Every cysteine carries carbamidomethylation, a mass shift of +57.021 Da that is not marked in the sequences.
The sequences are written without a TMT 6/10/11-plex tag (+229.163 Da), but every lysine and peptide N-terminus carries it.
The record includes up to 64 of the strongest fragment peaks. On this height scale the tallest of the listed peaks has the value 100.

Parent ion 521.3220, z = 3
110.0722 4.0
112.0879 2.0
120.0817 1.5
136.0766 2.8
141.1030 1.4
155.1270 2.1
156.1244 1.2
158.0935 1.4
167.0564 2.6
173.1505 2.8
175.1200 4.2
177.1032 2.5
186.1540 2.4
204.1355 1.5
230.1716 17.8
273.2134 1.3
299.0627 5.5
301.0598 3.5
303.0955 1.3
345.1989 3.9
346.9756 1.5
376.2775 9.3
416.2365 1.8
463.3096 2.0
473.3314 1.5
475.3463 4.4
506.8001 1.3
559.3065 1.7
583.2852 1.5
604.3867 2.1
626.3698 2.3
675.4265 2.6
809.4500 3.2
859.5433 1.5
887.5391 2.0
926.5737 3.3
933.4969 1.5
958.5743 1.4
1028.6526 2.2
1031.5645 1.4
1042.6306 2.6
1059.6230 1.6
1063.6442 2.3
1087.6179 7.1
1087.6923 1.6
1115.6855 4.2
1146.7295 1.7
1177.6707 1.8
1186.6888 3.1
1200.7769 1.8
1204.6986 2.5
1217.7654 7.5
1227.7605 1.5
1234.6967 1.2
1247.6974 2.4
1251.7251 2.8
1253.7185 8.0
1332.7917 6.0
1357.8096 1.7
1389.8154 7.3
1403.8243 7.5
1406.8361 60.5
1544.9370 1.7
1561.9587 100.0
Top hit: DANKAEVK, 90%
Mods: only the fixed ones; Formula: C60[13C]12H123N14[15N]3O20; Cleavages seen: 6 of 7; Source protein: Large ribosomal subunit protein uL23 (rplW, Q0K621); Position in protein: 41-48; Measured neutral mass: 1560.944 Da; Residues whose order the peaks leave open: N3-K4
Peak assignments: 230.1716 tag ion, 345.1989 b1, 376.2775 y1, 416.2365 b2, 475.3463 y2, 604.3867 y3, 675.4265 y4, 859.5433 a4, 887.5391 b4, 958.5743 b5, 1059.6230 a6, 1087.6179 b6, 1146.7295 y6, 1186.6888 b7, 1217.7654 y7, 1561.9587 precursor

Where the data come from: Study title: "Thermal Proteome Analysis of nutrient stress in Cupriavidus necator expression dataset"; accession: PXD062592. Taxon: Cupriavidus necator H16. Experimental condition: strain: H16; material: cells. The sample was digested using trypsin. Data were collected on Q Exactive. The peak lists were processed by MaxQuant, which moves fragments of known charge to their 1+ m/z.